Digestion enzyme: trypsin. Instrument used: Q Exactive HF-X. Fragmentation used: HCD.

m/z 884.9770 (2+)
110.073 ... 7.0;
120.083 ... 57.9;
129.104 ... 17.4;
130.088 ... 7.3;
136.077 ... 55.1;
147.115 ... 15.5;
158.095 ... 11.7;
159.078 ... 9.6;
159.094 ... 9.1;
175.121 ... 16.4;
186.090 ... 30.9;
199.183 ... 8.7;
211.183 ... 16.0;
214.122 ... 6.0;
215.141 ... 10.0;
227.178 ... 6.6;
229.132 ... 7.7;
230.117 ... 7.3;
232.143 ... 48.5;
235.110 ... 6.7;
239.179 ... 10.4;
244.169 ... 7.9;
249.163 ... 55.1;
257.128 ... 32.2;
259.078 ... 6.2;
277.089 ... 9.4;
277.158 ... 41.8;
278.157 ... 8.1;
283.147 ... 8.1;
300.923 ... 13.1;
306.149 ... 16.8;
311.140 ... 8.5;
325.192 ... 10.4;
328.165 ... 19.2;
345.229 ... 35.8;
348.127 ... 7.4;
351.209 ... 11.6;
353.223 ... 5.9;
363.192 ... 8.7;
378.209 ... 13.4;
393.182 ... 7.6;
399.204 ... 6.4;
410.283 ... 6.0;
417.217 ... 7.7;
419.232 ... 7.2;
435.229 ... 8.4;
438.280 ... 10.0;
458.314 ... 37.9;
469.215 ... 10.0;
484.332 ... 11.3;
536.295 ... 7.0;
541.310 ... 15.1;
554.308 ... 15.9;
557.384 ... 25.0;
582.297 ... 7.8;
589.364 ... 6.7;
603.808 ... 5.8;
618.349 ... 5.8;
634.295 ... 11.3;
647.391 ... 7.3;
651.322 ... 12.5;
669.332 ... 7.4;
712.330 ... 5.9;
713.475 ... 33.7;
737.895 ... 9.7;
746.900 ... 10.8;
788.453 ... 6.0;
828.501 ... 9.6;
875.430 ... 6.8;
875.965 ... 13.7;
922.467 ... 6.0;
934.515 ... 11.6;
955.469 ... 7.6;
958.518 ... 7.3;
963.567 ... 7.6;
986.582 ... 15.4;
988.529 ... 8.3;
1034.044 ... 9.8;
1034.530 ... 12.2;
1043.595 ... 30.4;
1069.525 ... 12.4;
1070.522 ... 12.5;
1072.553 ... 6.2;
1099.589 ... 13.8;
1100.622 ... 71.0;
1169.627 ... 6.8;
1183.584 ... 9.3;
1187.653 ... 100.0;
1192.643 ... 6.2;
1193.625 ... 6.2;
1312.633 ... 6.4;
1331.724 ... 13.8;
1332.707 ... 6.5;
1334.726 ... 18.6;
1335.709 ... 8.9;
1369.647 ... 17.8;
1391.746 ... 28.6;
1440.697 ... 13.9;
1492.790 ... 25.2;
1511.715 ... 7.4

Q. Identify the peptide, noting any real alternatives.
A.
  YLTGFSGGTGDGVVIIGR | 0.99

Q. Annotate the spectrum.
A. 120.083 = immonium F, 136.077 = immonium Y, 158.095 = y1-NH3, 159.078 = int(TG), 175.121 = y1, 199.183 = int(II-CO), 215.141 = int(LT), 227.178 = int(II), 232.143 = y2, 235.110 = int(FS), 249.163 = a2, 277.158 = b2, 306.149 = int(TGF), 345.229 = y3, 378.209 = b3, 393.182 = int(TGFS), 417.217 = b4-H2O, 419.232 = int(LTGF), 435.229 = b4, 458.314 = y4, 554.308 = a5, 557.384 = y5, 582.297 = b5, 651.322 = b6-H2O, 669.332 = b6, 713.475 = y7, 737.895 = y16-H2O++, 746.900 = y16++, 828.501 = y8, 875.965 = parent-H2O++, 986.582 = y10, 1043.595 = y11, 1100.622 = y12, 1187.653 = y13, 1334.726 = y14, 1391.746 = y15, 1492.790 = y16

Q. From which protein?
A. Aminopeptidase P family protein (KIJ12_02580, A0A9Q3SXA6, Leuconostoc gasicomitatum), residues 34 to 51; it is shared, with other genes numbering 1.

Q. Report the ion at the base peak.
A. m/z 1187.653 = y13; the last 13 residues (SGGTGDGVVIIGR), charge 1+.

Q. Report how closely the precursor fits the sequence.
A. Calculation gives m/z 884.9651, hence an error of +13.5 ppm.

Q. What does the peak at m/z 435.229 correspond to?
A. The ion observed at m/z 435.229 is b4. It represents the first 4 residues (YLTG), charge 1+.